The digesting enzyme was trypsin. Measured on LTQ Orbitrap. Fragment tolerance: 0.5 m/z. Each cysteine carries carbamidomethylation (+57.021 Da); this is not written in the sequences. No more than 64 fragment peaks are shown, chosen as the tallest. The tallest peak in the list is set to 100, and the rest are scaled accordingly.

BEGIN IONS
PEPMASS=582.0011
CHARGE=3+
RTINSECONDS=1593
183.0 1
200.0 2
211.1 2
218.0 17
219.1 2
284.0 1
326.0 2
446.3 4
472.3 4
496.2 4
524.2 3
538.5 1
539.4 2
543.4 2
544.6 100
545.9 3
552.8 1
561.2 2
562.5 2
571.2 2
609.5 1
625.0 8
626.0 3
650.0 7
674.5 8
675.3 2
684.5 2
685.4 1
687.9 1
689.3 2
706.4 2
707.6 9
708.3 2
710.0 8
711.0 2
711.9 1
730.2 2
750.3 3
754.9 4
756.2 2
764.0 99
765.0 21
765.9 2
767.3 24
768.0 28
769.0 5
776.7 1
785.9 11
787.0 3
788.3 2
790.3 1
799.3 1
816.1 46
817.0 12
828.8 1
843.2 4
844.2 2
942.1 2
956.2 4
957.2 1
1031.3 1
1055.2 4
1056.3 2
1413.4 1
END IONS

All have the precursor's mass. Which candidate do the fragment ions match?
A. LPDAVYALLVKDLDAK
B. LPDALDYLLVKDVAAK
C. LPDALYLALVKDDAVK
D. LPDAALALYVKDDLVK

A. Totals of matched b and y ions: 22 for A, 14 for B, 9 for C and 9 for D.

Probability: 0.99
Annotation: 200.0: y2-H2O; 218.0: y2; 326.0: b3; 446.3: y4; 496.2: b5; 544.6: y15+++; 561.2: y5; 625.0: y11++; 674.5: y12++; 689.3: y6; 706.4: b13++; 710.0: y13++; 730.2: b7; 754.9: b14-H2O++; 764.0: b14++; 767.3: y14++; 816.1: y15++; 843.2: b8; 844.2: b8 isotope; 956.2: b9; 957.2: b9 isotope; 1055.2: b10; 1056.3: b10 isotope